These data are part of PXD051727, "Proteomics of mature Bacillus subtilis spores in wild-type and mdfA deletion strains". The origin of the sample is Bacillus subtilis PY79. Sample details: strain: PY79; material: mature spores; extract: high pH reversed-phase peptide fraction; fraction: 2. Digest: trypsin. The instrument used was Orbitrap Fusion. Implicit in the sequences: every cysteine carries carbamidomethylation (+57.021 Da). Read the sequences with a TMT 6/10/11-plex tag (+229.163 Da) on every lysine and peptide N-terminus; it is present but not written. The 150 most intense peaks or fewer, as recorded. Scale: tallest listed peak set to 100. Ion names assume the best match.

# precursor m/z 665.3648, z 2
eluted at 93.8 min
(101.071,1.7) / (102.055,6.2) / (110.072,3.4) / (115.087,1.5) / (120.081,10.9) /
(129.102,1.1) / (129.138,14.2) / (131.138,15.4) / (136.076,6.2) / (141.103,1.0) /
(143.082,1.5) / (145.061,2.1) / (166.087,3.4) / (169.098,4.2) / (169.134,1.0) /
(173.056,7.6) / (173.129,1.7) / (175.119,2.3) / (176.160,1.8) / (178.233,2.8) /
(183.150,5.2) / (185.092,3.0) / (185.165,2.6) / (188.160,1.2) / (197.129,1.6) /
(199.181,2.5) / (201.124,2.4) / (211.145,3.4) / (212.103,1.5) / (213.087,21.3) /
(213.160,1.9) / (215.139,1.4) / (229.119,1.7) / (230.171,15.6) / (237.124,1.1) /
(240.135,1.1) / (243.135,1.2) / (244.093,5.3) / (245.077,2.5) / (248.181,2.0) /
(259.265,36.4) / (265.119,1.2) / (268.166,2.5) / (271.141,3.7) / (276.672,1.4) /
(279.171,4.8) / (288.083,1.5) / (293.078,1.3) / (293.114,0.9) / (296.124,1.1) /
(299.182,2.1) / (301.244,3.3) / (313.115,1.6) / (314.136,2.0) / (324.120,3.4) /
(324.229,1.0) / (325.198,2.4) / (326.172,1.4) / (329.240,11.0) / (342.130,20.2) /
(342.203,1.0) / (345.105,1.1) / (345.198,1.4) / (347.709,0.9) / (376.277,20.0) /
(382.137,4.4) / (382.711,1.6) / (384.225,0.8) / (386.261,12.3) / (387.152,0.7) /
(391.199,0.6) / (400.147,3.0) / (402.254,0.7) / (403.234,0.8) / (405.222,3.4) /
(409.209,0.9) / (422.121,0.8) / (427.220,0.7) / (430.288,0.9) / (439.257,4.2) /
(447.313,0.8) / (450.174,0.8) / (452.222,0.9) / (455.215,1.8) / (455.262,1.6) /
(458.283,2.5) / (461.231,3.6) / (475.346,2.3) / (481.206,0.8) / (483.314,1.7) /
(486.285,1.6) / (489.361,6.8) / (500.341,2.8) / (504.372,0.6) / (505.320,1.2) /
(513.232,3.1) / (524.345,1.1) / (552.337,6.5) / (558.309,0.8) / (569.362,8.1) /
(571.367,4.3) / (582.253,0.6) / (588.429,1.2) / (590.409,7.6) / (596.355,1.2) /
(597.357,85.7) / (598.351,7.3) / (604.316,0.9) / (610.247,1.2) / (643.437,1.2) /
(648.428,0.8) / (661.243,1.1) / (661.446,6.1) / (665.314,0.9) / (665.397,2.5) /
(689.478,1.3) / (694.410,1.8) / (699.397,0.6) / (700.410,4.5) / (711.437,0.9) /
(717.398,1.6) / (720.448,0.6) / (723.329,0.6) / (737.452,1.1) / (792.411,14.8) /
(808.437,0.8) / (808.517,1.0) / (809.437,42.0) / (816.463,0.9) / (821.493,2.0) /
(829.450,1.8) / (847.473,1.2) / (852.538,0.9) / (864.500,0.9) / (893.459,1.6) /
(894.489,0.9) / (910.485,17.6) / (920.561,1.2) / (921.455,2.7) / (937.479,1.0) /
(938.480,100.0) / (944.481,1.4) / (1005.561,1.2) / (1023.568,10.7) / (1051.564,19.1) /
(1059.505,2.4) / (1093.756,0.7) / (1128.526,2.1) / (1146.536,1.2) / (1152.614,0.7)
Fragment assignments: {"166.09": "y1", "279.17": "y2", "944.48": "y8", "329.24": "b1", "386.26": "b2", "483.31": "b3", "597.36": "b4", "694.41": "b5", "809.44": "b6", "938.48": "b7", "1051.56": "b8", "792.41": "b6-NH3", "921.46": "b7-NH3", "301.24": "a1", "569.36": "a4", "910.49": "a7", "1023.57": "a8", "185.09": "int PD-CO", "212.10": "int PN", "213.09": "int PD", "215.14": "int EL-CO", "243.14": "int EL", "245.08": "int DE", "324.12": "int PDE-H2O", "342.13": "int PDE", "455.22": "int PDEL", "102.06": "immonium E", "120.08": "immonium F", "230.17": "tag ion", "129.14": "reporter", "131.14": "reporter"}
Ranking: {"VGPNPDELLF": "firm, 99%"}
Modified residues: only the fixed ones; Theoretical neutral mass: 1328.7179 Da; Precursor error: -2.1 ppm; Share of listed intensity explained: 61%; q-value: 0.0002; Species: Bacillus subtilis